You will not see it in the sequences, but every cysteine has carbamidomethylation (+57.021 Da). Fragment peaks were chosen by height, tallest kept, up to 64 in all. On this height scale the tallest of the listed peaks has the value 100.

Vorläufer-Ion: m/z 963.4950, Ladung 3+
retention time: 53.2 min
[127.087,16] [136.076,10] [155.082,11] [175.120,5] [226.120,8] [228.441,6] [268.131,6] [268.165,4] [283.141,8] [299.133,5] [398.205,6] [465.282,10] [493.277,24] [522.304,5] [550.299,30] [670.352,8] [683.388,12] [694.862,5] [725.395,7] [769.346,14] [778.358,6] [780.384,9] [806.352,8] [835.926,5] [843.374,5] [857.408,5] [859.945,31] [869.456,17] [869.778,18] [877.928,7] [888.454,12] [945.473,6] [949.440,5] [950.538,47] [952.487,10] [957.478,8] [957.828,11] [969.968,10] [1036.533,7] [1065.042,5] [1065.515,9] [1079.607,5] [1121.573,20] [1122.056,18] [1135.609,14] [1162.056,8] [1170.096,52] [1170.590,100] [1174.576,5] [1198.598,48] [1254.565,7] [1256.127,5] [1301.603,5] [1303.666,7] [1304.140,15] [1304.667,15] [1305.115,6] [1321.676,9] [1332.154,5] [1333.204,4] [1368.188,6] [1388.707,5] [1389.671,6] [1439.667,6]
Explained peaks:
175.120,y(1) +R
683.388,y(7)
950.538,y(10) +PGL
1135.609,y(13) +GGA
1321.676,y(15) +GE
725.395,y(16)++ +K
859.945,y(19)++ +PGD
952.487,y(21)++ +GQ
1036.533,y(23)++ +PA
1065.042,y(24)++ +G
1121.573,y(25)++ +P[Oxidation]
1170.096,y(26)++ +P
1198.598,y(27)++ +G
1303.666,y(29)++ +PI
1332.154,y(30)++ +G
888.454,y(30)+++
155.082,b(2) +GP
226.120,b(3) +A
283.141,b(4) +G
493.277,b(6) +PI
550.299,b(7) +G
1170.590,b(14)
1439.667,b(17) +PGD
969.968,b(23)++
1304.667,y(15)-NH3
127.087,a(2)
465.282,a(6)
522.304,a(7)
957.478,precursor-H2O+++
957.828,precursor-NH3+++
268.131,int(GPP[Oxidation])
268.165,int(GPI)
398.205,int(PGDK)
Candidate sequences:
1. GPAGPIGPP[Oxidation]GPAGQPGDKGEGGAPGLP[Oxidation]GIAGPR - 65%
2. GPAGPIGPP[Oxidation]GPAGQPGDKGEGGAP[Oxidation]GLPGIAGPR - 5%
3. something unlisted - 30%
Positional isomers that this scan does not fully resolve.

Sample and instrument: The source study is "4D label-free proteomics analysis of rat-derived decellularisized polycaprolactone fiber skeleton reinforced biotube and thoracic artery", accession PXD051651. organism=Rattus norvegicus. The study profiles the proteins in two decellularized rat-derived scaffolds to judge their capacity to induce vascular regeneration as vascular grafts. It compares a decellularized polycaprolactone fiber skeleton reinforced biotube with decellularized thoracic artery using label-free proteomics. The proteins were cleaved with trypsin. Setup: Orbitrap Fusion, HCD.